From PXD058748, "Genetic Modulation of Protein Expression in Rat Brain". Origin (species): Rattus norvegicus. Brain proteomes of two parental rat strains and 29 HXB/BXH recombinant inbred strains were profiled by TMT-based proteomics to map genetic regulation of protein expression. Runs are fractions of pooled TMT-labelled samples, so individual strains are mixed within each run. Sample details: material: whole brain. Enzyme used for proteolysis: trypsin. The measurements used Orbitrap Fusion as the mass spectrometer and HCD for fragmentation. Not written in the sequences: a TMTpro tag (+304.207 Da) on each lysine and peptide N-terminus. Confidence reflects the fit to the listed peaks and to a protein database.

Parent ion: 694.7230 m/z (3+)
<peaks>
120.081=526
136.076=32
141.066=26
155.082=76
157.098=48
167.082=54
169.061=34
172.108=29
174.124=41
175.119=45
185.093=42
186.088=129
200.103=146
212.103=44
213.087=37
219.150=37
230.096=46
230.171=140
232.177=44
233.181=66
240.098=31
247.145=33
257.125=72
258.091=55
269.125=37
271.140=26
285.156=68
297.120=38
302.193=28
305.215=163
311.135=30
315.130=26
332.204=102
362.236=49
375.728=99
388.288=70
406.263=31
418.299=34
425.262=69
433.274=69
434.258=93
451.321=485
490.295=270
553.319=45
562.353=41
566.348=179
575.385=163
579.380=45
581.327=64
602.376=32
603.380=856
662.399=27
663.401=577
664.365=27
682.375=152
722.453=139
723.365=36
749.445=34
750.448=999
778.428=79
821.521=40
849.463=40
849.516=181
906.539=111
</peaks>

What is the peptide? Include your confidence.
- GAGLFVGQAGAADPDK (99%)

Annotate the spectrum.
Imm-F (120.08), int(VG) (157.10), int(QA-CO) (172.11), int(DP-CO) (185.09), int(GQ) (186.09), int(QA) (200.10), int(DP) (213.09), int(FV-CO) (219.15), int(FV) (247.15), int(GQA) (257.13), int(AGAA) (271.14), int(VGQ) (285.16), tag ion (305.22), int(GAAD) (315.13), y3++ (332.20), b1+ (362.24), b2+ (433.27), y1+ (451.32), b3+ (490.30), y2+ (566.35), a4+ (575.39), b4+ (603.38), y3+ (663.40), a5+ (722.45), b5+ (750.45), y4+ (778.43), a6+ (821.52), y5+ (849.46), b6+ (849.52), b7+ (906.54)

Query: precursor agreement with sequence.
The m/z calculates to 694.7207, so the error is +3.3 ppm.

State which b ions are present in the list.
b1, b2, b3, b4, b5, b6 and b7.

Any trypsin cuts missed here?
There are none.

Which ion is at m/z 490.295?
m/z 490.295 is identified as b3+, representing the first 3 residues (GAG), charge 1+.